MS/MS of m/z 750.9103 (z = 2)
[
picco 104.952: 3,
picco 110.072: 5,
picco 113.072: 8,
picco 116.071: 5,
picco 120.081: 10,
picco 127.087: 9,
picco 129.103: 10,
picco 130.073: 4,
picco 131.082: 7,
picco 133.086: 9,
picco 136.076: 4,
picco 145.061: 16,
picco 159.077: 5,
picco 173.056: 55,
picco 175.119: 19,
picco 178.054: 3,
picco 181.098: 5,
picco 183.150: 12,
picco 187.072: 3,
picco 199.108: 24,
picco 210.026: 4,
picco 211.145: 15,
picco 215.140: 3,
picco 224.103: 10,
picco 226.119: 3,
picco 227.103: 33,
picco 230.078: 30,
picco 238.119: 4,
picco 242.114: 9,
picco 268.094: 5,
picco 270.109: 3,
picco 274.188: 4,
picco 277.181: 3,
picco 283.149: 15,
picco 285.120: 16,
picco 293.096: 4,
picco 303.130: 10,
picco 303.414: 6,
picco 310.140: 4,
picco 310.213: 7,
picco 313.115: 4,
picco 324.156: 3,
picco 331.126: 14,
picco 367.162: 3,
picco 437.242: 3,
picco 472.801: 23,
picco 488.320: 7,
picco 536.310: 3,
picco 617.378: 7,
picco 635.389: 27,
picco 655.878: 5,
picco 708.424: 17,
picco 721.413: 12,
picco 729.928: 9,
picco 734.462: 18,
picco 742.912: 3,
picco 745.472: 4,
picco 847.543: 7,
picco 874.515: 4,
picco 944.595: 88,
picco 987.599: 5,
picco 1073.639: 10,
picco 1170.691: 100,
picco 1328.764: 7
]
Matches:
1) [+43.0058]-EGTPEPLVFTLVR (confidence 90%)
Modifications: carbamylation on the N-terminus
Molecular formula: C68H109N17O21
Monoisotopic mass: 1499.7984 Da
Explained intensity: 74%
Cleavages seen: 11 of 12
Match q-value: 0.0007
Protein: Carboxy-terminal-processing protease (ctpA, A0A0S4L0D6)
Marked peaks: 175.12: y1; 274.19: y2; 488.32: y4; 635.39: y5; 734.46: y6; 847.54: y7; 944.60: y8; 472.80: y8²⁺; 1073.64: y9; 1170.69: y10; 1328.76: y12; 173.06: b1; 230.08: b2; 331.13: b3; 617.38: y5-H2O; 655.88: y12-H2O²⁺; 313.12: b3-H2O; 145.06: a1; 303.13: a3; 131.08: int. GT-CO; 159.08: int. GT; 181.10: int. TP-H2O; 183.15: int. PL-CO; 199.11: int. TP; 211.15: int. PL; 215.14: int. TL; 227.10: int. PE; 310.21: int. PLV; 324.16: int. PEP; 437.24: int. PEPL; 536.31: int. PEPLV; 120.08: imm F

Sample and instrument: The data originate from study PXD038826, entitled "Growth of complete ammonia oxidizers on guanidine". Source species: Candidatus Nitrospira inopinata. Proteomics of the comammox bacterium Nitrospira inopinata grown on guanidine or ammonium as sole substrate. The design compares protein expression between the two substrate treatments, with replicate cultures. Digestion protease: trypsin. The mass spectrometer used was Q Exactive HF, with HCD as the fragmentation method.